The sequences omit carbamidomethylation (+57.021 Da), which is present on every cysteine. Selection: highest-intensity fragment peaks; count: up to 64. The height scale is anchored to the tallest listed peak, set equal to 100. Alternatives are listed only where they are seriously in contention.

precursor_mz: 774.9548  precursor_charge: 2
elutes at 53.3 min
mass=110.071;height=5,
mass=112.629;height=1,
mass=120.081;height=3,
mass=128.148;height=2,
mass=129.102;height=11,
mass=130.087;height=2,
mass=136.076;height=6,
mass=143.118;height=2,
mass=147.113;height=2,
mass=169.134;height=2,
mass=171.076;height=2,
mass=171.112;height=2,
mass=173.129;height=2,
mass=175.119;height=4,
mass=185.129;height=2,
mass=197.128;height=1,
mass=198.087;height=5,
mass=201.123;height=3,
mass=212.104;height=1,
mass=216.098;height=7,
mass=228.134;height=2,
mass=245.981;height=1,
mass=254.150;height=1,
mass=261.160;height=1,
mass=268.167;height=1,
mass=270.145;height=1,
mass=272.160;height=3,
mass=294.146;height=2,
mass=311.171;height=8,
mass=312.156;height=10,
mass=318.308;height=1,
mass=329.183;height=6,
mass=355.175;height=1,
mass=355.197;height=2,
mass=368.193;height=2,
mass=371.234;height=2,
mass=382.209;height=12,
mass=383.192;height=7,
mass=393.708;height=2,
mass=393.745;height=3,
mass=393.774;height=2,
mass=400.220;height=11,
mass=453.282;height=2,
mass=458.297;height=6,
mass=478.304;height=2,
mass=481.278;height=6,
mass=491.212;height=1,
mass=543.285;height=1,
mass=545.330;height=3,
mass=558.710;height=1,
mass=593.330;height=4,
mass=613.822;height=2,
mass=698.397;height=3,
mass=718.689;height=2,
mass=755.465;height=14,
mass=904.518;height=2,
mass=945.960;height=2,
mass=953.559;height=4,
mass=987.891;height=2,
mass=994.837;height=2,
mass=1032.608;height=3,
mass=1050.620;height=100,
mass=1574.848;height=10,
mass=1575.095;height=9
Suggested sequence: QSIAVPPTPLSPTLK
Confidence: 0.99
Chemical formula: C71H121N17O21
Calculated mass: 1547.8923 Da
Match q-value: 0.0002
Organism: Schistosoma mansoni
Order not shown by the fragments: Q1-S2, P7-T8, P9-L10, P12-L14
Fragment annotation:
  129.102 y1-H2O
  130.087 y1-NH3
  143.118 internal AV-CO
  147.113 y1
  169.134 internal VP-CO
  171.112 internal AV
  173.129 internal SI-CO
  185.129 internal IA
  197.128 internal VP
  198.087 b2-H2O
  201.123 internal SI
  216.098 b2
  254.150 internal SIA-H2O
  268.167 internal AVP
  272.160 internal SIA
  311.171 b3-H2O
  312.156 b3-NH3
  329.183 b3
  382.209 b4-H2O
  383.192 b4-NH3
  400.220 b4
  458.297 y4
  481.278 b5-H2O
  545.330 y5
  593.330 internal PPTPLS
  755.465 y7
  953.559 y9
  1032.608 y10-H2O
  1050.620 y10

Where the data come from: Organism(s): Schistosoma mansoni. Recorded for this sample: material: esophageal fragment; time: adult, 45 days after mouse infection. The proteins had been digested by trypsin.